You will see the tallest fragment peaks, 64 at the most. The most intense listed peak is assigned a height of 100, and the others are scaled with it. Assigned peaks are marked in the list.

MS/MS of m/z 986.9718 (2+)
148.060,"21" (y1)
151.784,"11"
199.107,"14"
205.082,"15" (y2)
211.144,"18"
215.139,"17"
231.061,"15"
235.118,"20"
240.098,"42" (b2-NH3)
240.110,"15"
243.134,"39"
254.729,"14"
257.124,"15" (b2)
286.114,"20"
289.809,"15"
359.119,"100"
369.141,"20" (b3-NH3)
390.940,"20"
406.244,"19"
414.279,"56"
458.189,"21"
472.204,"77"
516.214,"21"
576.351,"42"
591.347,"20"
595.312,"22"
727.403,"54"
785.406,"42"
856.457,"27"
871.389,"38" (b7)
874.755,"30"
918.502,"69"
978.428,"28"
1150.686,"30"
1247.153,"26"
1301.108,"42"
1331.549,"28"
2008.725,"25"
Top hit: QQEEQDILTLVDDQLGE
Probability correct: 0.90
Mods: none | Chemical formula: C82H133N21O35 | Share of listed intensity explained: 13% | Bond coverage: 4 of 16 | Protein's organism: Mus musculus | Precursor neutral mass: 1971.929 Da

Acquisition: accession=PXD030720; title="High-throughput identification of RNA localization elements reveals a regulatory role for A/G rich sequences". This sample is of Mus musculus origin. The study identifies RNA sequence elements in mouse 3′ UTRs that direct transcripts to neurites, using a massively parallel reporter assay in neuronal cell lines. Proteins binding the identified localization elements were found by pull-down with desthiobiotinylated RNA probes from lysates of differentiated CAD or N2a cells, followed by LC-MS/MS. Conditions of this sample: material: RNA pull-down eluate from differentiated neuronal cell lysate; extract: desthiobiotinylated RNA affinity purification. Enzyme used for proteolysis: trypsin. Mass spectrometer used: Q Exactive HF. Fragment peaks have been charge-reduced to 1+ wherever their charge could be determined.